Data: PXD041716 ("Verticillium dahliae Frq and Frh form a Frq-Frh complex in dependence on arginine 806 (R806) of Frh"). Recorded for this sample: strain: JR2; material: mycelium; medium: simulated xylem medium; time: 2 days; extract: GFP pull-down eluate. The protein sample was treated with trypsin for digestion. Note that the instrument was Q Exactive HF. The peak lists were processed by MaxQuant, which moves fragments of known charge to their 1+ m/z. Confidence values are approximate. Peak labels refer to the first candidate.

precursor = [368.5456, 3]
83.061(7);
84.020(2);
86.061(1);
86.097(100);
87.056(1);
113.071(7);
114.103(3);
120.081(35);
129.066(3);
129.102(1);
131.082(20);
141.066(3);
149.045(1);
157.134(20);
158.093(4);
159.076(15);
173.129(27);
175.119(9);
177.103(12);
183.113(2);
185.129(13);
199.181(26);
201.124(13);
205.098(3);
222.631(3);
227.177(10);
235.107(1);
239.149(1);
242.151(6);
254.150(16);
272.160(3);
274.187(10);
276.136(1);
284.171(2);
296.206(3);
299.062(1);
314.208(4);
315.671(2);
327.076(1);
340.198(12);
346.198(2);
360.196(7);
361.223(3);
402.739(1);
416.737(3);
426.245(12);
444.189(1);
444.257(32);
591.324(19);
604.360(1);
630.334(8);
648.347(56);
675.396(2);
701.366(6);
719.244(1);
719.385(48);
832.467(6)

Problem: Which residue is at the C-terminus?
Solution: Arginine, R.

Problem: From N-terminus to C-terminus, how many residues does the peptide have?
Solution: Number of residues: 10.

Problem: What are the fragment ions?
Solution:
- Imm-L/I, 86.097
- Imm-F, 120.081
- int IA-CO, 157.134
- y1-NH3, 158.093
- a2, 173.129
- y1, 175.119
- b2-H2O, 183.113
- int IA, 185.129
- b2, 201.124
- int LQ, 242.151
- b3-H2O, 254.150
- b3, 272.160
- y6++, 360.196
- y7++, 416.737
- y5, 591.324
- y6-H2O, 701.366
- y6, 719.385
- y7, 832.467

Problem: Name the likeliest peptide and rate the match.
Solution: SIALQPTFAR
Est. probability: 0.98

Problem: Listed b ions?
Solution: b2 and b3.

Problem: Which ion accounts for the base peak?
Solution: You are looking at Imm-L/I at m/z 86.097, which corresponds to the immonium ion of leucine or isoleucine.